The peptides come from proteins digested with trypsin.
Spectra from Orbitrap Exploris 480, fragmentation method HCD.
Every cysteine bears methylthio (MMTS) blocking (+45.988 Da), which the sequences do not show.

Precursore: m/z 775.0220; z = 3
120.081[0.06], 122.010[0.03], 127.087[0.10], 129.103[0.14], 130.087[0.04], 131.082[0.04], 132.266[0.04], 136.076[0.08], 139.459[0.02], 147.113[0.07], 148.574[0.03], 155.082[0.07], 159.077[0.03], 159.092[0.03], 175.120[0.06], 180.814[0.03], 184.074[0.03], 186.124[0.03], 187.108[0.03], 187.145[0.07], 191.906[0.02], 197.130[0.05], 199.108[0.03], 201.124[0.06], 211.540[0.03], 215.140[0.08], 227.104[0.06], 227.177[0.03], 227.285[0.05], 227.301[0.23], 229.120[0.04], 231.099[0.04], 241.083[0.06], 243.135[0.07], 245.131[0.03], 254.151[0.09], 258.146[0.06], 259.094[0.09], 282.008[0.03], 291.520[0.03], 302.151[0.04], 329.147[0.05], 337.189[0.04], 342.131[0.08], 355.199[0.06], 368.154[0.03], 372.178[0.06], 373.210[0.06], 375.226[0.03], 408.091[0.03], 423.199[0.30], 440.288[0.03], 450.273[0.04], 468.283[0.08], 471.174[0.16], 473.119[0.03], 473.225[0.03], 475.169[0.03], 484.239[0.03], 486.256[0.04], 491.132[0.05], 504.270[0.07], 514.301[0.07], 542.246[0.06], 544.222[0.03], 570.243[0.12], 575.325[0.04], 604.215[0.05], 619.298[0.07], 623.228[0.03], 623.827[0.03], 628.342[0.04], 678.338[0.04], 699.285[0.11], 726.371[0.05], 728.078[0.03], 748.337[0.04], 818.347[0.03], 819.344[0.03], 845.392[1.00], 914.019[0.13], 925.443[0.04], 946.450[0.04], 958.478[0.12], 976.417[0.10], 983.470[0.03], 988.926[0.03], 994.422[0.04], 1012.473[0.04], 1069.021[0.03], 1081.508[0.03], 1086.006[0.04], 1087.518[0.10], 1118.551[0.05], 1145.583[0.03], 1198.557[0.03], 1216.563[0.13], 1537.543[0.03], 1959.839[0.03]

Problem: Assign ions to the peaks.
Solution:
147.113 y1
375.226 y3
504.270 y4
619.298 y5
748.337 y6
845.392 y7
423.199 y7(2+)
958.478 y8
1087.518 y9
1216.563 y10
159.077 b2
373.210 b4
994.422 b9
129.103 y1-18
130.087 y1-17
258.146 y2-18
486.256 y4-18
1198.557 y10-18
254.151 b3-18
355.199 b4-18
468.283 b5-18
726.371 b7-18
976.417 b9-18
131.082 a2
187.145 internal-TI-28
197.130 internal-TI-18
199.108 internal-PE-28
201.124 internal-EV-28
215.140 internal-TI
227.104 internal-PE
229.120 internal-EV
231.099 internal-EE-28
241.083 internal-EE-18
243.135 internal-LE
259.094 internal-EE
342.131 internal-PED
372.178 internal-LEE
408.091 internal-EEC
471.174 internal-PEDE
473.225 internal-TLEE
570.243 internal-PEDEV
699.285 internal-PEDEVE

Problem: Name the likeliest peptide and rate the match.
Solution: GTITLEECTIEEIPEDEVEK
Estimated confidence: near certain, 99%

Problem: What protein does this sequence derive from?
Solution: Dynamin-2A (DRP2A, Q9SE83), residues 616 to 635; the same sequence is also encoded elsewhere (other genes: 4).

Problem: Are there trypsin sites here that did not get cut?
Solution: None.